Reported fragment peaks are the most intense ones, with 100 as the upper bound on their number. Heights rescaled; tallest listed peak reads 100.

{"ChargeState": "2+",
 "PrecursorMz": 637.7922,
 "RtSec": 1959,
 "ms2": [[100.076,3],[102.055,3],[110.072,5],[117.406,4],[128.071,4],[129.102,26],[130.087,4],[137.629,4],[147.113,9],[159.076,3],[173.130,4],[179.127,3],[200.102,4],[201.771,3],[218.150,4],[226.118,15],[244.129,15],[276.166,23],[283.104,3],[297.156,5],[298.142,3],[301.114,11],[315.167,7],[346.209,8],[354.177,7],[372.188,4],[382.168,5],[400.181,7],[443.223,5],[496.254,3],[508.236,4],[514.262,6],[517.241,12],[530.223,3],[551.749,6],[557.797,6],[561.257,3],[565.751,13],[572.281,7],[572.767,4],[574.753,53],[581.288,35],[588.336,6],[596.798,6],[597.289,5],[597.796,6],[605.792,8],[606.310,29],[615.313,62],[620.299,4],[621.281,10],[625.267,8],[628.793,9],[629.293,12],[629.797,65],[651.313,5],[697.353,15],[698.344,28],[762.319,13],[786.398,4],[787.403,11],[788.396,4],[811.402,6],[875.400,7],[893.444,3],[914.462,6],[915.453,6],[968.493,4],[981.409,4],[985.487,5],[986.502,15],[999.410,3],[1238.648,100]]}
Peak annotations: 102.055 is a1; 110.072 is immonium H; 159.076 is a2; 276.166 is y2; 283.104 is b3-H2O; 301.114 is b3; 372.188 is a4; 382.168 is b4-H2O; 400.181 is b4; 561.257 is y5-CH4SO; 605.792 is p-CH4SO(2+); 625.267 is y5; 628.793 is p-H2O(2+); 629.293 is p-H2O(2+) isotope; 762.319 is y6; 811.402 is y7-CH4SO; 875.400 is y7; 981.409 is b9-H2O; 999.410 is b9
Likeliest peptide: EGNVIHSM(ox)DTR
Certainty: fairly confident
Formula: C50H83N17O20S; Intensity explained: 17%; Bond coverage: 5 of 10; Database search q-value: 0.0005; Observed mass: 1273.570 Da; Stretches of unproven order: E1-N3, S7-D9, T10-R11

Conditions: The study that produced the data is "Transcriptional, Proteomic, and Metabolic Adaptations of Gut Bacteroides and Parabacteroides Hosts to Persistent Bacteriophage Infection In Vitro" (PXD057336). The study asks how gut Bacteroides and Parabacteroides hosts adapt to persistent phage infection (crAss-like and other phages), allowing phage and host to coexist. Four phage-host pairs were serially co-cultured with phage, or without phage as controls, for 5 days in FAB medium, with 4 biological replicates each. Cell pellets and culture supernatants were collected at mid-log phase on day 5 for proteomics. The digestion used trypsin. Instrument = Orbitrap Exploris 480; fragmentation = HCD.